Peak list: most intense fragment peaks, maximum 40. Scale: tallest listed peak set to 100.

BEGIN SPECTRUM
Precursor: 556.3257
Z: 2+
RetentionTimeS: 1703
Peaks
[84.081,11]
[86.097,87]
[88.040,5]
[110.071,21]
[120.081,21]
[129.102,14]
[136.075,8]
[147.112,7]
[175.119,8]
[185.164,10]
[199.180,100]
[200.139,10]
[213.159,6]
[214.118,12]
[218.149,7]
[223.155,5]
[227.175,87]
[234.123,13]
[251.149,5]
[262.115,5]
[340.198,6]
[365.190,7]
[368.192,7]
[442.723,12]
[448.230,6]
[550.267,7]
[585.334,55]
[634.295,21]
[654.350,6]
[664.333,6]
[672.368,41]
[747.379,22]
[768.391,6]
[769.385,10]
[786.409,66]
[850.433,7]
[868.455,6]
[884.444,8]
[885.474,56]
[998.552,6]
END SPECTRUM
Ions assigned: a2 = 199.180, imm L/I = 86.097, b2 = 227.175, y8 = 786.409, y9 = 885.474, y6 = 585.334, y7 = 672.368, y1-18 = 129.102, int(VN) = 214.118, imm K-17 = 84.081, int(LV-28) = 185.164, y8-17 = 769.385, y2-18 = 200.139, y2 = 218.149, y1 = 147.112, int(PGNV) = 368.192, y9-17 = 868.455, y7-18 = 654.350, int(LV) = 213.159, y10 = 998.552, y8-18 = 768.391
Ranking:
- LLVNSPGNVAK, probability 99%
Modifications: none
Explained intensity: 76%
Bonds covered: 7 of 10
Protein: Uncharacterized protein (SMACR_03273, A0A8S9A4T7)
Protein positions: 420-430
Organism: Sordaria macrospora
Specificity: one end was not made by the enzyme
Residues the ladder does not order: P6-V9

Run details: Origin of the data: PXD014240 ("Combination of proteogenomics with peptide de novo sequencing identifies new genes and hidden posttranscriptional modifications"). Sample species: Sordaria macrospora. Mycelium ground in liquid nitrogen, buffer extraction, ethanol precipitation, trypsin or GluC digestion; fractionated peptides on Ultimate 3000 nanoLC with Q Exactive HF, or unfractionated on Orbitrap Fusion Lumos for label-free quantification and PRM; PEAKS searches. Experimental condition: strain: R19027 (wild type); genotype: wild type; genome: PRJNA391581; material: mycelium; time: 7 days; medium: BMM liquid medium; method: trypsin digestion, pH 8. Proteolysis: trypsin.